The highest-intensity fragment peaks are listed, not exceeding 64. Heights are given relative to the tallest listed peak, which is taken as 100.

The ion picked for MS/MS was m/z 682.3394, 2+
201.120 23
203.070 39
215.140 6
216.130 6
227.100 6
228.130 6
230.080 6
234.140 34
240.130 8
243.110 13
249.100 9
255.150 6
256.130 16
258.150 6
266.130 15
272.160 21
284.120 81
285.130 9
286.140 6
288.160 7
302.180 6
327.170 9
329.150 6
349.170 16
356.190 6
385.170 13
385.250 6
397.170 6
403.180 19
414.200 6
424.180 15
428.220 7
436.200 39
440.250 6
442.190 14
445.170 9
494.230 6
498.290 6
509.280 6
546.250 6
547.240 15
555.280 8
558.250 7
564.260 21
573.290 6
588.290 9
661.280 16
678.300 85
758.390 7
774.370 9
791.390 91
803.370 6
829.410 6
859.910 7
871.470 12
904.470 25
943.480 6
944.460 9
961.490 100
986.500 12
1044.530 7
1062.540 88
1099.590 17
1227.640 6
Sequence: DSVTGLLNQSDSK
Match confidence: near certain, 99%
Molecular formula: C55H94N16O24 | Theoretical neutral mass: 1362.6627 Da | Precursor error: +1.1 ppm | Matched intensity: 64% | Bonds covered: 8 of 12 | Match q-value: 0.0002 | From protein: Myosin-9 (Myh9, Q62812) | Protein positions: 1283-1295 | Residues whose order the peaks leave open: D1-V3, D11-K13
Ions assigned:
201.120 23 n/a
203.070 39 n/a
215.140 6 n/a
216.130 6 y2-H2O
227.100 6 n/a
228.130 6 n/a
230.080 6 n/a
234.140 34 n/a
240.130 8 n/a
243.110 13 int. NQ
249.100 9 n/a
255.150 6 n/a
256.130 16 n/a
258.150 6 n/a
266.130 15 n/a
272.160 21 int. TGL
284.120 81 b3-H2O
285.130 9 n/a
286.140 6 n/a
288.160 7 n/a
302.180 6 n/a
327.170 9 n/a
329.150 6 n/a
349.170 16 y3
356.190 6 int. LNQ
385.170 13 b4-H2O
385.250 6 n/a
397.170 6 n/a
403.180 19 b4
414.200 6 n/a
424.180 15 n/a
428.220 7 n/a
436.200 39 y4
440.250 6 n/a
442.190 14 b5-H2O
445.170 9 n/a
494.230 6 n/a
498.290 6 n/a
509.280 6 n/a
546.250 6 y5-H2O
547.240 15 y5-NH3
555.280 8 b6-H2O
558.250 7 n/a
564.260 21 y5
573.290 6 b6
588.290 9 n/a
661.280 16 y6-NH3
678.300 85 y6
758.390 7 n/a
774.370 9 n/a
791.390 91 y7
803.370 6 n/a
829.410 6 n/a
859.910 7 n/a
871.470 12 n/a
904.470 25 y8
943.480 6 y9-H2O
944.460 9 y9-NH3
961.490 100 y9
986.500 12 n/a
1044.530 7 y10-H2O
1062.540 88 y10
1099.590 17 n/a
1227.640 6 n/a

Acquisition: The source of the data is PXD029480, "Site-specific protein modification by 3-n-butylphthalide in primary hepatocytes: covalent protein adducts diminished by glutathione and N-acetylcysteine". Biological source: Rattus norvegicus. The digesting enzyme was trypsin. These spectra were measured on Q Exactive HF-X.